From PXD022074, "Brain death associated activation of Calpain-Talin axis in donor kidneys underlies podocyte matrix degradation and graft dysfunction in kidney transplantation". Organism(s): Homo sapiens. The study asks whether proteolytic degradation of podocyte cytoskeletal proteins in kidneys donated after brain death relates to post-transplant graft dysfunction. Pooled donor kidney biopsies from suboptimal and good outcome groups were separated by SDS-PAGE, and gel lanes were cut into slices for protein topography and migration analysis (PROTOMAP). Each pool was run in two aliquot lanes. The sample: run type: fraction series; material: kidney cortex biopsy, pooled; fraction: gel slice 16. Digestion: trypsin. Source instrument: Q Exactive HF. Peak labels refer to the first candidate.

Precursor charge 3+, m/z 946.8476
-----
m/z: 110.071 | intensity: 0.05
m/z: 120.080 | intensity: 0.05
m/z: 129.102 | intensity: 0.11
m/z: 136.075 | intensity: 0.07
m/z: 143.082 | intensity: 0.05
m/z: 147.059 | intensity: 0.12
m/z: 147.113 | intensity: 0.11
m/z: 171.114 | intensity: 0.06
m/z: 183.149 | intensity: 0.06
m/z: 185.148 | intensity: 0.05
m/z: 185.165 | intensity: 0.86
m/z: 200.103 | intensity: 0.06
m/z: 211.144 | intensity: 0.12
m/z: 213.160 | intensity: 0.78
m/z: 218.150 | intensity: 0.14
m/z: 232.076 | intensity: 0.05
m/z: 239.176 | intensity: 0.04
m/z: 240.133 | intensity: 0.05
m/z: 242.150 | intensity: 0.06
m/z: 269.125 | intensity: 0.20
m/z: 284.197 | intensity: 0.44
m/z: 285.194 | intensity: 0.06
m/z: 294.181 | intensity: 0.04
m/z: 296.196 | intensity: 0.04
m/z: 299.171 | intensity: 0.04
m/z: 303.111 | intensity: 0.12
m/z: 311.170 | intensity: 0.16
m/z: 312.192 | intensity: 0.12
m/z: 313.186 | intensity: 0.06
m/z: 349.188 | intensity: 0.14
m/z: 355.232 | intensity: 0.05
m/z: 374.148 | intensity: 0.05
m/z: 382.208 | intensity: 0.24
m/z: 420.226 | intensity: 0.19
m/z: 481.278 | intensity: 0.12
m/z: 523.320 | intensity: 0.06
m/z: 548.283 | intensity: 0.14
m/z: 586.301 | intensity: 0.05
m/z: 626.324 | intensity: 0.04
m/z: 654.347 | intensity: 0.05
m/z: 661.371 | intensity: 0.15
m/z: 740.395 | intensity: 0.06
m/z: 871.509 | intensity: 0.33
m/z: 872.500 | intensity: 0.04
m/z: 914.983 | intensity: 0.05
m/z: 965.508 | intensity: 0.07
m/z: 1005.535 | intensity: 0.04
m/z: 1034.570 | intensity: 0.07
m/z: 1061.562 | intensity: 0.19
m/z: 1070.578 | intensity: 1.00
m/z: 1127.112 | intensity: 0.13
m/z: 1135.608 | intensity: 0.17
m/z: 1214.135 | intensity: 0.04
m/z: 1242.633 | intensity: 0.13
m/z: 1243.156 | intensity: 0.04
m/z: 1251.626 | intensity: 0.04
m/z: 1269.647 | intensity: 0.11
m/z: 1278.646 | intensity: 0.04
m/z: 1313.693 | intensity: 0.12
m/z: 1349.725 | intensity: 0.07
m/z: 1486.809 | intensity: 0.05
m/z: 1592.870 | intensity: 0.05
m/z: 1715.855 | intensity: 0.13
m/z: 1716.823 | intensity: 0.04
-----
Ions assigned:
1070.578	y20++
185.165	a2+
213.160	b2+
284.197	b3+
871.509	y8+
1061.562	y20-H2O++
420.226	y4+
1135.608	y10+
661.371	y6+
548.283	y5+
218.150	y2+
349.188	y3+
1127.112	y21++
1242.633	y23++
1715.855	y16+
211.144	IP internal
303.111	AGC[+71.0371] internal
1313.693	y25++
312.192	PLT internal
129.102	y1-H2O+
147.113	y1+
1269.647	y24-NH3++
136.075	imm Y
1349.725	y12+
1034.570	y9+
965.508	y18++
313.186	LQA internal
171.114	VA internal
242.150	LQ internal
183.149	IP-CO internal
200.103	QA internal
523.320	PILQA internal
914.983	y17++
232.076	GC[+71.0371] internal
586.301	b6+
374.148	AAGC[+71.0371] internal
355.232	b4+
1486.809	y13+
143.082	AA internal
110.071	imm H
1214.135	y22++
294.181	PLT-H2O internal
299.171	VAAG internal
Ranked matches: {"IVAAGC[+71.0371]IPLTLGGDHTITYPILQAMAK": "90%"}
Mods: propionamide on C6
Monoisotopic mass: 2837.5183 Da
Error: +0.9 ppm
Explained intensity: 81%
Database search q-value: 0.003
Protein match: Guanidino acid hydrolase, mitochondrial (AGMAT, Q9BSE5)
Protein's organism: Homo sapiens